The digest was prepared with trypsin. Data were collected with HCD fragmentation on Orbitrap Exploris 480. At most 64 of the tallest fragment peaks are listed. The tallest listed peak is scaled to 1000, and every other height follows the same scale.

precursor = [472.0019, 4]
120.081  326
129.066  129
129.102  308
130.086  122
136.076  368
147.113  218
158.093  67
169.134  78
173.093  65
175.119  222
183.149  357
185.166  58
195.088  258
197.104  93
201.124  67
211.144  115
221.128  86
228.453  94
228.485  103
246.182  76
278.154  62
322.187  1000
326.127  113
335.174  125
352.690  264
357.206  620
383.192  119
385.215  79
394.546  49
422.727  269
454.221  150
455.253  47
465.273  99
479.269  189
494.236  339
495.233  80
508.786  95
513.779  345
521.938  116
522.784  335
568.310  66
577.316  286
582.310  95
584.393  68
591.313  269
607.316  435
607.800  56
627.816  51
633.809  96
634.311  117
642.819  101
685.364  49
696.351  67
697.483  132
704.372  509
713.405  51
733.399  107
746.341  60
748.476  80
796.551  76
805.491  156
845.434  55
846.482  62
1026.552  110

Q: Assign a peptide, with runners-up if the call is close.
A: {"RRLTADMISHPLGDFR": "99%"}

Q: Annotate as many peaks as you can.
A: 322.187: y(2), 357.206: b(6)++, 704.372: y(6), 607.316: y(5), 183.149: internal-PL-CO, 513.779: b(9)-H2O++, 494.236: y(4), 522.784: b(9)++, 120.081: imm(F), 591.313: b(10)++, 422.727: b(7)++, 352.690: y(6)++, 175.119: y(1), 479.269: b(8)++, 383.192: internal-PLGD, 521.938: b(14)+++, 211.144: internal-PL, 1026.552: b(9)-H2O, 582.310: b(10)-H2O++, 158.093: y(1)-NH3, 201.124: internal-IS, 173.093: internal-TA, 713.405: b(6), 394.546: b(10)+++

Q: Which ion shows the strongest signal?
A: mz=322.187; ion=y(2); description=the last 2 residues (FR), charge 1+

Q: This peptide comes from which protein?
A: Cdc42 effector protein 1 (CDC42EP1, Q00587), residues 31 to 46.

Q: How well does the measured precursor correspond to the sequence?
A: We calculate m/z 472.0020, so the error is -0.2 ppm.